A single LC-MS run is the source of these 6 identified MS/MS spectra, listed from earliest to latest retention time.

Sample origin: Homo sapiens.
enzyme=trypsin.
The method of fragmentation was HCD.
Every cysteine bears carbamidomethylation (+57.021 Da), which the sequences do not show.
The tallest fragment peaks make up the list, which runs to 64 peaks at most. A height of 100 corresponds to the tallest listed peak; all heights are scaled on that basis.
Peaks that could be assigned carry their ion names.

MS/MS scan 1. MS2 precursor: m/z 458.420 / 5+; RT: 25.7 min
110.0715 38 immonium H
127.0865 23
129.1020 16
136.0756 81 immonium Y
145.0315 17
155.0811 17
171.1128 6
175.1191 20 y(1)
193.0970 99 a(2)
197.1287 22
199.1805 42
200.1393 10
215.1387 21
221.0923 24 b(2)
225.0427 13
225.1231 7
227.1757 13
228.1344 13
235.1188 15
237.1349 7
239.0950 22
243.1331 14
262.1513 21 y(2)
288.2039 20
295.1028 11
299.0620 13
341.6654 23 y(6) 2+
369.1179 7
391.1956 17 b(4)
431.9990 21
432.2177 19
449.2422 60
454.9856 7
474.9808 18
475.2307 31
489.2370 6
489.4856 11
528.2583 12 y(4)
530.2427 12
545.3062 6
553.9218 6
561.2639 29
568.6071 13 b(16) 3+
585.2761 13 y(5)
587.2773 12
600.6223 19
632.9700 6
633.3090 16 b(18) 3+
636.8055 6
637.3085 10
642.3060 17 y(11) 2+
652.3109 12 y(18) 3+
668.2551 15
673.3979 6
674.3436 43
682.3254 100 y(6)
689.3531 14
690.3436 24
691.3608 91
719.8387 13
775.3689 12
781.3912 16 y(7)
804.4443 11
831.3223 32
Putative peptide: GYLGPPHQ(deam)GPPMHHVPGHESR
ID confidence: fairly confident
Competing matches: GYLGPPHQGPPMHHVPGHESR picked at isotope +1 (doubtful)
Calculated monoisotopic mass: 2287.0705 Da
Protein's organism: Homo sapiens

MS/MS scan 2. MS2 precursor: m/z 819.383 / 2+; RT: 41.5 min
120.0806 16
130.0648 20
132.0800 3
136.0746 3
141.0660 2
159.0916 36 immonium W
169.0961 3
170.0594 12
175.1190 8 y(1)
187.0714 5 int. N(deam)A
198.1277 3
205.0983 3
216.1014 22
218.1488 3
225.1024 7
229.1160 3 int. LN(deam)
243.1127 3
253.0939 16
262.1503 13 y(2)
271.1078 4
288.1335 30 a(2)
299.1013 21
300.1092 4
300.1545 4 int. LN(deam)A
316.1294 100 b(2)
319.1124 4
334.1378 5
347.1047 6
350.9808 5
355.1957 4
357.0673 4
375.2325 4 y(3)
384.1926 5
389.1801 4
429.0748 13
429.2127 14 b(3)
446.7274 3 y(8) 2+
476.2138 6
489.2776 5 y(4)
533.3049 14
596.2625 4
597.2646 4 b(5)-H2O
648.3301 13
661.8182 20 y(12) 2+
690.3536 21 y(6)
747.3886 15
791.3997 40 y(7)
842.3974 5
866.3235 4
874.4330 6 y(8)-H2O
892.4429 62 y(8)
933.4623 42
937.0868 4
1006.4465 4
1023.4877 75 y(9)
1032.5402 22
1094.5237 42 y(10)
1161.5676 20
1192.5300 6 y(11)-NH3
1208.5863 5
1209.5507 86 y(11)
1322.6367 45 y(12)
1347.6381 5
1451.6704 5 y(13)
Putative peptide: WELN(deam)AMTTNSNISR
ID confidence: confident
Calculated monoisotopic mass: 1636.7515 Da
Protein's organism: Homo sapiens

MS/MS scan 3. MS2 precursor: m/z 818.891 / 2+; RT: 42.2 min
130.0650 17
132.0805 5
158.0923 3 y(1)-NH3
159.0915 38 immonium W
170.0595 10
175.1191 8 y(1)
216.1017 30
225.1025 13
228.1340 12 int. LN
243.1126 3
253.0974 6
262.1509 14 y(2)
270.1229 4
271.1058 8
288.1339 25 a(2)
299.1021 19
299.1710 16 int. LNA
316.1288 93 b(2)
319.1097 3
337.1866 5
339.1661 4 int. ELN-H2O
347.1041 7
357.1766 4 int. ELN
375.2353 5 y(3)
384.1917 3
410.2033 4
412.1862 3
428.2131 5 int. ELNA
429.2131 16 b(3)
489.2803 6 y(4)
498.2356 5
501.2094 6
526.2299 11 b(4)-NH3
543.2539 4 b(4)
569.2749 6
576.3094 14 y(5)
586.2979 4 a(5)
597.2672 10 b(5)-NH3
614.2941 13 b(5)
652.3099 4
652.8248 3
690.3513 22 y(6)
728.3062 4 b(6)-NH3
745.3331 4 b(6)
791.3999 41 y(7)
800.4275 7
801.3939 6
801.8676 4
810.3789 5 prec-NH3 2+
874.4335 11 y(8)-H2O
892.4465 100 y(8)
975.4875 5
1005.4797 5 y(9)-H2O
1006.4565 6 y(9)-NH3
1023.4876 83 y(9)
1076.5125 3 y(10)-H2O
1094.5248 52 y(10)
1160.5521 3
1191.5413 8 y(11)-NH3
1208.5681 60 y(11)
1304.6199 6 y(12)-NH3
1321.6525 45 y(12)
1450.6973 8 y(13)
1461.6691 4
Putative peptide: WELNAMTTNSNISR
ID confidence: confident
Calculated monoisotopic mass: 1635.7675 Da
Protein's organism: Homo sapiens

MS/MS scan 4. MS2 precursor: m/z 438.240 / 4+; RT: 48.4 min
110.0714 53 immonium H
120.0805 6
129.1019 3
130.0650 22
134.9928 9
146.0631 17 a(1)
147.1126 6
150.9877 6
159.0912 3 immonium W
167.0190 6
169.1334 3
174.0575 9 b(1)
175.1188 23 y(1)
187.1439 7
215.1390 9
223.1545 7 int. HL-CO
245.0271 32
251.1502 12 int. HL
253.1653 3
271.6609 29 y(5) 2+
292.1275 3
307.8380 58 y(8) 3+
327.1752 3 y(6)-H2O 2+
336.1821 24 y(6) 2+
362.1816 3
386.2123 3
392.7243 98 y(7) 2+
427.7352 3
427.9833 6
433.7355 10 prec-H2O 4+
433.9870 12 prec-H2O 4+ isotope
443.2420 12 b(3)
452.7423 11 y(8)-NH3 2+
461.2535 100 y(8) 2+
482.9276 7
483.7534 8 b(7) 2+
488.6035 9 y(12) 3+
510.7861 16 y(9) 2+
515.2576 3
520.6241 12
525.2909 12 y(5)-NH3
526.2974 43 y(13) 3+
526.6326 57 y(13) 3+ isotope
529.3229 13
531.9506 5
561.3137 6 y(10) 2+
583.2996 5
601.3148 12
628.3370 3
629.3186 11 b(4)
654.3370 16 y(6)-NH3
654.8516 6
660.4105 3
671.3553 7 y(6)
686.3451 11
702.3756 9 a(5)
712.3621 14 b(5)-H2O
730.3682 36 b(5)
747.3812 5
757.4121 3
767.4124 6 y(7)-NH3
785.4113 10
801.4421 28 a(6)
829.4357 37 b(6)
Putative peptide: (ac)-MLRWTVHLEGGPRR
ID confidence: confident
Calculated monoisotopic mass: 1748.9257 Da
Protein's organism: Homo sapiens

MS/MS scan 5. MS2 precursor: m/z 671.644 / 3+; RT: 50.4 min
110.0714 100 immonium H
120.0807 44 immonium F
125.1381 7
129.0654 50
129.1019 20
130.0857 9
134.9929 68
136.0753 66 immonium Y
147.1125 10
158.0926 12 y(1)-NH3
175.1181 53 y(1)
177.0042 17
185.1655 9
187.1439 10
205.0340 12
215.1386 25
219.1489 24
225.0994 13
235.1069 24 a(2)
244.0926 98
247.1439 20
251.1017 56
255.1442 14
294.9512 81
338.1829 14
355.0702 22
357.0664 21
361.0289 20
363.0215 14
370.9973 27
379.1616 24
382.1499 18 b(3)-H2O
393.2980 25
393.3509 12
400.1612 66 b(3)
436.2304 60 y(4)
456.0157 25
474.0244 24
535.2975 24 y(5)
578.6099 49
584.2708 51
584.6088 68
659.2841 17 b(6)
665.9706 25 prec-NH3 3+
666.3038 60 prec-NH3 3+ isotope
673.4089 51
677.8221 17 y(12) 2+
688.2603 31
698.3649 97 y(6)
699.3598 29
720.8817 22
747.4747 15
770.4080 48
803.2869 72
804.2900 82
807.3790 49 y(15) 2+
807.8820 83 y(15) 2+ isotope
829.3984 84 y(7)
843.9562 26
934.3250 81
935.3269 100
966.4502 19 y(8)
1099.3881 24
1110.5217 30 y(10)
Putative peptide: DFHSATMLGSHMYVFGGR
ID confidence: confident
Calculated monoisotopic mass: 2011.9033 Da
Protein's organism: Homo sapiens

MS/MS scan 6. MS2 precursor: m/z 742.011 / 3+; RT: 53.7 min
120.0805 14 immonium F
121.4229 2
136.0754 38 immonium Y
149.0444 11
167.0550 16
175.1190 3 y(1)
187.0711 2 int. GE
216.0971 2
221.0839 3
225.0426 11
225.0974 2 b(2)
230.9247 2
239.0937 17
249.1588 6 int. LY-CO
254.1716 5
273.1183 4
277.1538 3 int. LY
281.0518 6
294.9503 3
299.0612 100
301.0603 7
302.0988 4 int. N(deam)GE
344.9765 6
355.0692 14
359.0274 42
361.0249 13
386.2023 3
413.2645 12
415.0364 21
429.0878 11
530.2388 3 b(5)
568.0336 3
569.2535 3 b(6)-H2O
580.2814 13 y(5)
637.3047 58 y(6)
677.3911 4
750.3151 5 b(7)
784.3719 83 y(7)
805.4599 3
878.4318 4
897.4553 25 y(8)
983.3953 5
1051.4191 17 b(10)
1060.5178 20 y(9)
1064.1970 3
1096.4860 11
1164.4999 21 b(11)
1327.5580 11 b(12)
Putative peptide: SHSAFGYN(deam)GELYIFGGYNAR
ID confidence: confident
Calculated monoisotopic mass: 2223.0021 Da
Protein's organism: Homo sapiens